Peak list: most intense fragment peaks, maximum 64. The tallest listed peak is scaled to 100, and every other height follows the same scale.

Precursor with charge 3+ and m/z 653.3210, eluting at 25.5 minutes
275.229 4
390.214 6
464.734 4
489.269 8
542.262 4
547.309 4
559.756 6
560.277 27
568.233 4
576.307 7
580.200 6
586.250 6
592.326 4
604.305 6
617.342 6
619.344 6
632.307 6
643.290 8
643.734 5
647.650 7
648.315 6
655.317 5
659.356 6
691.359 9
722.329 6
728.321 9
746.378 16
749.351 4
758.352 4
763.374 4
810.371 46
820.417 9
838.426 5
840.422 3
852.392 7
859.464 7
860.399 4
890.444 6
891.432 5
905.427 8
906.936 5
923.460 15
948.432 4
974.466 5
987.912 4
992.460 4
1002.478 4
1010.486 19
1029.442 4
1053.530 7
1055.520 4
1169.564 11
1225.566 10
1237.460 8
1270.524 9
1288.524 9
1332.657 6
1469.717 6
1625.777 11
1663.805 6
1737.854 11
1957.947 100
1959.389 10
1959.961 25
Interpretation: FGQGVHHAASQFGKETEK (0.90)
Elemental formula: C86H128N26O27 | Monoisotopic mass: 1956.9442 Da | Explained intensity: 30% | Cleavages seen: 8 of 17 | Protein match: Suprabasin (SBSN, Q6UWP8) | Taxon: Homo sapiens | Neutral mass: 1956.941 Da | Residues the ladder does not order: F1-Q3, G4-V5, G13-K18
Identified fragments:
- 1957.95: precursor+
- 1625.78: y15+
- 820.42: y7-H2O+
- 691.36: y6+
- 905.43: b9+
- 1053.53: y9+
- 647.65: precursor-NH3+++
- 1469.72: y13+
- 1332.66: y12+
- 838.43: y7+
- 974.47: b10-H2O+
- 763.37: b7+
- 992.46: b10+

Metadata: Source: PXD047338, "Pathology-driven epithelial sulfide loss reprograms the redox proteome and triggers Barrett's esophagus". Source organism: Homo sapiens. Proteins were proteolysed with trypsin. Run on timsTOF Pro 2.